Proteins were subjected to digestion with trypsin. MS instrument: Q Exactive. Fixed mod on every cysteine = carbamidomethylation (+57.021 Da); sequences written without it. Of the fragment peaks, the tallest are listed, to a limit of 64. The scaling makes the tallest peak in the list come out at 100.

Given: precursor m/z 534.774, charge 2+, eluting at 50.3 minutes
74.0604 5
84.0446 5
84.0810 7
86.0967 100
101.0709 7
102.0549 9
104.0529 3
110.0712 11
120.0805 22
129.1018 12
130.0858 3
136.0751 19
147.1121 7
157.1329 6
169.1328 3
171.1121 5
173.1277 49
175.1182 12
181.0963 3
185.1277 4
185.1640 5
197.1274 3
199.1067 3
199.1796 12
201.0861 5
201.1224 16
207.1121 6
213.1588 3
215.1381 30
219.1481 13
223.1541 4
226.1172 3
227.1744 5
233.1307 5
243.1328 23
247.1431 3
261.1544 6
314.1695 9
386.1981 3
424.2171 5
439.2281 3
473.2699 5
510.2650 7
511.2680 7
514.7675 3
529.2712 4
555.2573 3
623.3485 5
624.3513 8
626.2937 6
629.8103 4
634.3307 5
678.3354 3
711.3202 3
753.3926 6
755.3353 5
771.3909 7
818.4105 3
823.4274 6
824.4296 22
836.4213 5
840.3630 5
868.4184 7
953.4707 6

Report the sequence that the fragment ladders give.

With a charge of 2+, the precursor at m/z 534.774 amounts to 1067.533 Da as a neutral molecule.

y ladder from the C-terminus, baseline water + proton = 19.018:
y1 147.1121: +128.0943 = K
y2 261.1544: +114.0423 = N
y3 424.2171: +163.0627 = Y
y4 555.2573: +131.0402 = M
y5 626.2937: +71.0364 = A
y6 755.3353: +129.0416 = E
y7 868.4184: +113.0831 = L/I
Whole peptide (MH+) minus the last y ion: 200.12 = tentatively L/I + S, or T + V, order unknown

The steps fix [gap 200.12]LEAMYNK, where a mass stands for residues that they leave open. Each L may be isoleucine.

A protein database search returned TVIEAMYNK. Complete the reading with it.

- TV: calculated 200.116, observed 200.12
Its calculated mass is 1067.532 Da, and the precursor gives 1067.533.

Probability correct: 0.99
Fragment ions:
74.06	a1
84.04	imm. E-H2O
84.08	imm. K-NH3
86.10	imm. L/I
102.05	imm. E
104.05	imm. M
129.10	y1-H2O
130.09	y1-NH3
136.08	imm. Y
147.11	y1
173.13	a2
201.12	b2
261.15	y2
314.17	IEA internal
424.22	y3
555.26	y4
626.29	y5
755.34	y6
868.42	y7